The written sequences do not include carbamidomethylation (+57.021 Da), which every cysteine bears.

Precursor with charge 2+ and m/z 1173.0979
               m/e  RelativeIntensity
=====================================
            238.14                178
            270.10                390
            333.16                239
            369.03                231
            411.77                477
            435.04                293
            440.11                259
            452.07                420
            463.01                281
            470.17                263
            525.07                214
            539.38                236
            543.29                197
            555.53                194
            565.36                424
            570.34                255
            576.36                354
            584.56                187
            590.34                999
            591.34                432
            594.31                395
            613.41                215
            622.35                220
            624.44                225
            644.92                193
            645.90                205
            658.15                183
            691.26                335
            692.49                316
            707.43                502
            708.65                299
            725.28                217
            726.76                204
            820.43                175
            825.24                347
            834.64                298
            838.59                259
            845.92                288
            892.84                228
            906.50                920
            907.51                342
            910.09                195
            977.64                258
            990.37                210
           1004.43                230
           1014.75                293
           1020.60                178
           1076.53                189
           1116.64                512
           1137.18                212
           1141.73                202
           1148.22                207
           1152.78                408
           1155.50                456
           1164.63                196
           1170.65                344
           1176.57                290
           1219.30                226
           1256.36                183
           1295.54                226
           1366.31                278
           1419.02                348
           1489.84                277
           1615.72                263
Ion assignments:
ion	m/z
b3-H2O+	270.10
y2+	333.16
b5-H2O+	470.17
y4+	590.34
y4+ isotope	591.34
y5+	691.26
b8-H2O+	725.28
b9-H2O+	838.59
y7+	906.50
y7+ isotope	907.51
y9+	1076.53
b12+	1170.65
y13+	1489.84
Match: DATLSIAAIGEQVGLSQTPCWK
Confidence: 90%
Other candidates: none
Chemical formula: C102H165N27O34S
Bonds covered: 7 of 21
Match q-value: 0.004
Protein: Transcriptional regulator (BK022_20520, A0A1S1P245)

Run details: The sample material stems from Methylorubrum extorquens PA1. Sample details: strain: PA1; material: bacterial cells. The protease used was trypsin. Setup: Orbitrap Fusion, HCD. The fragment scans are low resolution (about ±0.5 m/z).